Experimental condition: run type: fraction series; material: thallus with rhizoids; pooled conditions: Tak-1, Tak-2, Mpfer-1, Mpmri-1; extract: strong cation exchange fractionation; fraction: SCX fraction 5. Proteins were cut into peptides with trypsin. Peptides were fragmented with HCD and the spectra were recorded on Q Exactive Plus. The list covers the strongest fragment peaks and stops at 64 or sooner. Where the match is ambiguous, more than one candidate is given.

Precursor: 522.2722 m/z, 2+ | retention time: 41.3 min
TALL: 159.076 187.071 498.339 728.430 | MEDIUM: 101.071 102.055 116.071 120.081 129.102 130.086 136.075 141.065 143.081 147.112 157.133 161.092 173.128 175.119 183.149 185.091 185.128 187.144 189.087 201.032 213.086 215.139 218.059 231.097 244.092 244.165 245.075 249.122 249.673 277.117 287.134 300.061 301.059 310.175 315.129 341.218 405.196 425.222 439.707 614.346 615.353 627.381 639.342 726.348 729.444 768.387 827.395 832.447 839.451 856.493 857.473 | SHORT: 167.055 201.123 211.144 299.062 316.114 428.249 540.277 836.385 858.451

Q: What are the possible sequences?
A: ADETEPLIR
Assignment confidence: 99%

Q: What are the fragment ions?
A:
ion	m/z
imm. E	102.055
a2	159.076
y1	175.119
b2	187.071
y4^2	249.673
b3	316.114
y4	498.339
y5	627.381
y6	728.430
y7	857.473

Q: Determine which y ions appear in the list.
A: y1, y4, y5, y6 and y7.

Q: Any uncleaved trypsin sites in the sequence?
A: No.

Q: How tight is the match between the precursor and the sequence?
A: Taking 522.2720 as the calculated m/z, the error equals +0.3 ppm.

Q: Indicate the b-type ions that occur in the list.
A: b2 and b3.